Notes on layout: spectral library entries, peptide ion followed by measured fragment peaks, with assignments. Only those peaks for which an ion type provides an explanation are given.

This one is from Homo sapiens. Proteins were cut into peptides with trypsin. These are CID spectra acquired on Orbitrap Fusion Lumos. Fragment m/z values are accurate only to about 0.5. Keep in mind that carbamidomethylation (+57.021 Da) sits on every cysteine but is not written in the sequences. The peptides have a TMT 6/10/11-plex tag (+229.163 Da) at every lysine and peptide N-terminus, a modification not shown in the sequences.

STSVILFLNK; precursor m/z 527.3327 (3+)
302.3	5	y3++
375.7	16	y4++
376.3	26	y1
377.2	1	y1 iso1
415.9	60	b6++
432.4	7	y5++
472.4	3	y2-H2O
473.4	16	y2-NH3
474.5	4	y2-NH3 iso1
490.4	100	y2
491.4	5	y2 iso1
521.4	9	p-H2O+++
546.0	79	b8++
586.4	12	b4-H2O or y3-NH3
603.5	34	y3
604.4	8	b4
717.5	21	b5
718.5	2	b5 iso1
733.5	5	y4-NH3
750.6	13	y4
751.5	1	y4 iso1
830.6	39	b6
831.5	5	b6 iso1
977.7	11	b7
978.7	2	b7 iso1
Reliability: very high